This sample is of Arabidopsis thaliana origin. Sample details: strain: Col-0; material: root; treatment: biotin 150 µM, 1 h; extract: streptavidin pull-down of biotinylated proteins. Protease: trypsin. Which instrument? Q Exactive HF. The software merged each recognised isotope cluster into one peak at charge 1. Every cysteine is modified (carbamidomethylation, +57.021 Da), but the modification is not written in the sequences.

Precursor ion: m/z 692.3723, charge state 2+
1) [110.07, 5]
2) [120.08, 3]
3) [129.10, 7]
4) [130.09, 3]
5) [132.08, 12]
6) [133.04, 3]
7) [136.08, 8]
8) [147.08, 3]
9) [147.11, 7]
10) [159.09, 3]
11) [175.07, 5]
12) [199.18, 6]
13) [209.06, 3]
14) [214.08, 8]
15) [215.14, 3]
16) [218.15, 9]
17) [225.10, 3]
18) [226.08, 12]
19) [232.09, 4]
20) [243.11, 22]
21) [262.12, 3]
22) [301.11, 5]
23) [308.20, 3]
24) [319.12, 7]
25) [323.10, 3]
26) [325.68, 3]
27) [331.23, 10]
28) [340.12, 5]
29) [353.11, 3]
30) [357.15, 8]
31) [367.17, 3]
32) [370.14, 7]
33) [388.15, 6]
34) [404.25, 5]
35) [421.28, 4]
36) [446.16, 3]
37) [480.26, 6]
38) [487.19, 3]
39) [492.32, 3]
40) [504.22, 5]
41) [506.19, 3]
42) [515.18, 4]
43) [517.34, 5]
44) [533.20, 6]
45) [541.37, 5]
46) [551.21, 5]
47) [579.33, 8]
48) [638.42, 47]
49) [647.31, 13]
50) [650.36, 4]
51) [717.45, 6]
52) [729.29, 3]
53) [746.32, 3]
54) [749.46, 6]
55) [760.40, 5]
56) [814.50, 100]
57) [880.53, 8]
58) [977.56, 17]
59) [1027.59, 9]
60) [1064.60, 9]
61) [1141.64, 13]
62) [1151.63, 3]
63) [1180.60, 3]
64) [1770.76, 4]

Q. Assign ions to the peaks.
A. 120.08: F immonium, 129.10: y1-H2O, 130.09: y1-NH3, 147.11: y1, 218.15: y2, 225.10: b2-H2O, 226.08: b2-NH3, 243.11: b2, 308.20: int. PPI, 331.23: y3, 340.12: b3-NH3, 357.15: b3, 421.28: int. PPIL, 487.19: b4-NH3, 492.32: int. PPILA, 504.22: b4, 541.37: y5, 638.42: y6, 729.29: b6-NH3, 746.32: b6, 749.46: y7-NH3, 880.53: y8, 1027.59: y9, 1141.64: y10

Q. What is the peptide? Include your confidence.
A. {"NQNFNQPPILAK": "very high, 99%"}

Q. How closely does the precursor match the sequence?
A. By calculation the m/z is 692.3726, which means an error of -0.4 ppm.